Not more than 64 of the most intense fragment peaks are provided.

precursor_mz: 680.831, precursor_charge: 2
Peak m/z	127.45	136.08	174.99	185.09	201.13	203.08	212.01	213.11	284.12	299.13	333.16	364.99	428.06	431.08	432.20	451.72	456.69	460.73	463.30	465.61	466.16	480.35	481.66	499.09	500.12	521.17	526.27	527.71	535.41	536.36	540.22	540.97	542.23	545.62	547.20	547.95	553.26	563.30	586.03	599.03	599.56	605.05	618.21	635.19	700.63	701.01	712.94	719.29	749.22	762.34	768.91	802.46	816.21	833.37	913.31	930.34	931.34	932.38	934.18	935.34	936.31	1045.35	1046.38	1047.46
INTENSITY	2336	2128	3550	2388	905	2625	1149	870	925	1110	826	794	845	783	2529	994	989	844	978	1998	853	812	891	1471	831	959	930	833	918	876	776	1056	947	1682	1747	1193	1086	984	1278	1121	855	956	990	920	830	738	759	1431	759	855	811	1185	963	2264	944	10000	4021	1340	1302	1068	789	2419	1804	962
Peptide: AMIDPNTADVTGR - 0.99
Modifications: none
Formula: C55H93N17O21S
Calculated mass: 1359.6453 Da
Intensity explained: 42%
Cleavages seen: 9 of 12
Species: Trichodesmium erythraeum
Explained peaks:
- a2 or y1, 174.99
- b2-H2O, 185.09
- b2, 203.08
- y3, 333.16
- b4, 431.08
- y4, 432.20
- y5, 547.20
- y6, 618.21
- y7, 719.29
- y8, 833.37
- y9, 930.34
- y9 isotope, 931.34
- y10, 1045.35
- y10 isotope, 1046.38

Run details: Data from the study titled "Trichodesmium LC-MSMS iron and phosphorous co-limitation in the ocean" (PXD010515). Species of origin: Trichodesmium erythraeum IMS101. Recorded for this sample: strain: IMS101. The peptides result from digestion with trypsin. Measurements were performed with Orbitrap Fusion as the instrument. Low-resolution MS/MS; allow 0.5 m/z on fragment masses.